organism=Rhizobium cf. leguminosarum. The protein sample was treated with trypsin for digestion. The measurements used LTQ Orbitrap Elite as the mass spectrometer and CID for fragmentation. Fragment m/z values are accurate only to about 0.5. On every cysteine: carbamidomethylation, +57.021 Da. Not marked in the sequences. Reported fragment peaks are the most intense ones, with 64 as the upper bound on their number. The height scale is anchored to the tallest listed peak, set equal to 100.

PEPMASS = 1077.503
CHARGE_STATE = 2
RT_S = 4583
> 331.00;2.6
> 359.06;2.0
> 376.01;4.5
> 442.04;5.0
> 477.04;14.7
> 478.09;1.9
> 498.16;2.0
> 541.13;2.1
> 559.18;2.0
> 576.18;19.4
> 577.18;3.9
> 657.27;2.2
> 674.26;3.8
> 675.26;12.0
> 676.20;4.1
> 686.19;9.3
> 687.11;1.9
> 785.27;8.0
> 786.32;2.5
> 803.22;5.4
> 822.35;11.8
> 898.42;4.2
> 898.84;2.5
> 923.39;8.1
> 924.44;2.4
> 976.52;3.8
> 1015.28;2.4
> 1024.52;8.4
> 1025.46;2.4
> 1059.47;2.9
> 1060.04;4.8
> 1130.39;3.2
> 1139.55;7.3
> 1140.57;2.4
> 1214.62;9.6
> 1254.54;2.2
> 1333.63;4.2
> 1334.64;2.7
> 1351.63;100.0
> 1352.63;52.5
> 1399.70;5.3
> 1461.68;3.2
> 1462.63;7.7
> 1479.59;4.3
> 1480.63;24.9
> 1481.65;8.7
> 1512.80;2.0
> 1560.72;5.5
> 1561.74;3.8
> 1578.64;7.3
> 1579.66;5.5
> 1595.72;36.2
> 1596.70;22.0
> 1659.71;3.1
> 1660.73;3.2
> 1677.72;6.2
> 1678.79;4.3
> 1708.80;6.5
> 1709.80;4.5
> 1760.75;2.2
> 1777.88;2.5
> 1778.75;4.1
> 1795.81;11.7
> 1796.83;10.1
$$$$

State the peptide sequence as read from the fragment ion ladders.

The precursor has m/z 1077.503 and charge 2+, which gives a neutral mass of 2152.991 Da.

For the y series, read from the C-terminus and start from water plus a proton (19.018):
y? 376.01: +356.99 = an unresolved gap
y? 477.04: +101.03 = T
y? 576.18: +99.14 = V
y? 675.26: +99.08 = V
y? 822.35: +147.09 = F
y? 923.39: +101.04 = T
y? 1024.52: +101.13 = T
y? 1139.55: +115.03 = D
y? 1254.54: +114.99 = D
y? 1351.63: +97.09 = P
y? 1480.63: +129.00 = E
y? 1595.72: +115.09 = D
y? 1708.80: +113.08 = L/I
y? 1795.81: +87.01 = S
MH+ - last y ion: 358.19 = an unresolved gap

The b series goes from the N-terminus, and its starting value is a proton (1.007):
b? 674.26: +673.25 = an unresolved gap
b? 803.22: +128.96 = E
b? 1015.28: +212.06 = tentatively D + P, or L/I + V, order unknown
b? 1130.39: +115.11 = D
b? 1479.59: +349.20 = tentatively W + Y, order unknown
b? 1677.72: +198.13 = tentatively P + T, or V + V, order unknown

So far the sequence reads {358.19}SLDEPDDTTFVVT{356.99}, with masses in place of the unread parts. L stands for leucine or isoleucine, which have the same mass.

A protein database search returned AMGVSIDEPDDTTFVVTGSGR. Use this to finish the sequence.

358.19 = AMGV (calculated 358.167)
356.99 = GSGR (calculated 357.176)
Its calculated mass is 2152.995 Da, and the precursor gives 2152.991.

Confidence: 99%
Annotation: y4 376.01, y5 477.04, y5 13C 478.09, b6-H2O 541.13, y6 576.18, y6 13C 577.18, b7 674.26, y7 675.26, y7 13C 676.20, b8-H2O 785.27, b8 803.22, y8 822.35, y17²⁺ 898.42, y9 923.39, y9 13C 924.44, y19²⁺ 976.52, b10 1015.28, y10 1024.52, y10 13C 1025.46, b11 1130.39, y11 1139.55, y11 13C 1140.57, y12 1254.54, y13-H2O 1333.63, y13 1351.63, y13 13C 1352.63, b14-H2O 1461.68, y14-H2O 1462.63, b14 1479.59, y14 1480.63, y14 13C 1481.65, b15-H2O 1560.72, b15-H2O 13C 1561.74, y15 1595.72, y15 13C 1596.70, b16-H2O 1659.71, b16 1677.72, b16 13C 1678.79, y16 1708.80, y16 13C 1709.80, b17-H2O 1760.75, y17-H2O 1777.88, y17 1795.81, y17 13C 1796.83